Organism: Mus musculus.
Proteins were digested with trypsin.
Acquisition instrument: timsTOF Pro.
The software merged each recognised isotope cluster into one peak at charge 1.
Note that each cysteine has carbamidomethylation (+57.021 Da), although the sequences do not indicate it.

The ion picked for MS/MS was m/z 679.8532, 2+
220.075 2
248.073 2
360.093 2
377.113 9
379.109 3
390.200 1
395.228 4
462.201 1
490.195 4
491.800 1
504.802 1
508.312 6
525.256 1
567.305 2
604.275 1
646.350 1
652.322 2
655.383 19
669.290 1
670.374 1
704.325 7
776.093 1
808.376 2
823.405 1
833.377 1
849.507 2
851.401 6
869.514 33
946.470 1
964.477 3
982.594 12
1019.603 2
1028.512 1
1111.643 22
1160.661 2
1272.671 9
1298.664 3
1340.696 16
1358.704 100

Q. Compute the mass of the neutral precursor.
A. 1357.692 Da; that is (m/z − 1.00728) times 2.

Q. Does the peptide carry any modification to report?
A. Yes, report hydroxyisobutyrylation on K5.

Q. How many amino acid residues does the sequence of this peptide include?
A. Number of residues: 10.

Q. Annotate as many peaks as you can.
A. 395.228 = y3 | 508.312 = y4 | 655.383 = y5 | 869.514 = y6 | 982.594 = y7 | 491.800 = y7^2 | 1111.643 = y8 | 248.073 = b2 | 377.113 = b3 | 490.195 = b4 | 704.325 = b5 | 851.401 = b6 | 964.477 = b7 | 833.377 = b6-H2O | 946.470 = b7-H2O | 220.075 = a2 | 462.201 = a4 | 823.405 = a6 | 1358.704 = precursor

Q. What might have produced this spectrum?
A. SCEIK[+86.0368]FLTFK
Confidence: 90%
Alternative assignments: nothing close